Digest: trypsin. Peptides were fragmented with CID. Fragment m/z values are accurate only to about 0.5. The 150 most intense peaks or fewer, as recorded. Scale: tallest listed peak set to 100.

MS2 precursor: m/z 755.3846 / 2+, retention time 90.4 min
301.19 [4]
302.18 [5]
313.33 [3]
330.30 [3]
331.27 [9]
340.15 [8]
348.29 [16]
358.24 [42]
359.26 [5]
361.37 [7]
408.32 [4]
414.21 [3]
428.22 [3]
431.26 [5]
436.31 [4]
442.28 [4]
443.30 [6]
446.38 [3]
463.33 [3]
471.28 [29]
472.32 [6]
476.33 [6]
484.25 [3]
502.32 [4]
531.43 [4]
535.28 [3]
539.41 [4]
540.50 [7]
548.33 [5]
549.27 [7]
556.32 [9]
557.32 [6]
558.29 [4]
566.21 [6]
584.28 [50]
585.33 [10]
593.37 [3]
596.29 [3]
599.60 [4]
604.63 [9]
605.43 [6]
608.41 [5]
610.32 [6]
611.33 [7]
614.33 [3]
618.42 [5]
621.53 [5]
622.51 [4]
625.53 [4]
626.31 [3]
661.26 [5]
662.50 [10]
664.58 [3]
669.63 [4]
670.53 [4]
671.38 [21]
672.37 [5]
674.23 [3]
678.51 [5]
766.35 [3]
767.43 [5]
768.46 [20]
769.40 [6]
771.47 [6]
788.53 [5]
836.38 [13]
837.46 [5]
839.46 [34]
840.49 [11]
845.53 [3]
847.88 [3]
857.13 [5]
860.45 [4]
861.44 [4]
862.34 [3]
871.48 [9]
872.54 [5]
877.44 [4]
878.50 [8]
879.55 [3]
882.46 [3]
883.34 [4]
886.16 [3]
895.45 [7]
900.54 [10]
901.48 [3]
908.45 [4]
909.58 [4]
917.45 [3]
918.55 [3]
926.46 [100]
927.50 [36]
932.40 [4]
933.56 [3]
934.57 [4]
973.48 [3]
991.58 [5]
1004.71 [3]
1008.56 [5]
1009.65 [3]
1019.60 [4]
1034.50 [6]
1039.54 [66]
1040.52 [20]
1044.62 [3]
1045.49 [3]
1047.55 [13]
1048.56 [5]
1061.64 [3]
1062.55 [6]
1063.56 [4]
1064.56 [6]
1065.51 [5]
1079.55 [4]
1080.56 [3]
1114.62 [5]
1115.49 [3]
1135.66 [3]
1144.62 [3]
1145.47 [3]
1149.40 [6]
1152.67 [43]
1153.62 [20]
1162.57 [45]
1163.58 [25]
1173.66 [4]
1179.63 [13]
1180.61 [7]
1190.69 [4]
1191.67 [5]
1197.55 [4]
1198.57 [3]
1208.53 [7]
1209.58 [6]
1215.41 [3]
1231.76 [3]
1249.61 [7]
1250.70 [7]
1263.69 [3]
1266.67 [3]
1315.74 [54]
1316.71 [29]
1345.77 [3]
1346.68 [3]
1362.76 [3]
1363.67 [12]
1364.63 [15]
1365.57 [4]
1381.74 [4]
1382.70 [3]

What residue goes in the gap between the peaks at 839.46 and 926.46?
The peaks are 87.00 apart, matching serine (S) with residue mass 87.03.

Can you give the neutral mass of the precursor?
Result 1508.755 Da; calc: (m/z − 1.00728) × 2.

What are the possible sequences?
GHYLLSAEYDTLK - 99%

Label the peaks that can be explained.
361.37  y3
476.33  y4
768.46  y6
839.46  y7
926.46  y8
1039.54  y9
1152.67  y10
1315.74  y11
358.24  b3
471.28  b4
584.28  b5
671.38  b6
871.48  b8
1034.50  b9
1363.67  b12
908.45  y8-H2O
1135.66  y10-NH3
340.15  b3-H2O
1345.77  b12-H2O
443.30  a4
556.32  a5
359.26  b3 isotope
472.32  b4 isotope
585.33  b5 isotope
672.37  b6 isotope
769.40  y6 isotope
840.49  y7 isotope
872.54  b8 isotope
927.50  y8 isotope
1040.52  y9 isotope
1153.62  y10 isotope
1316.71  y11 isotope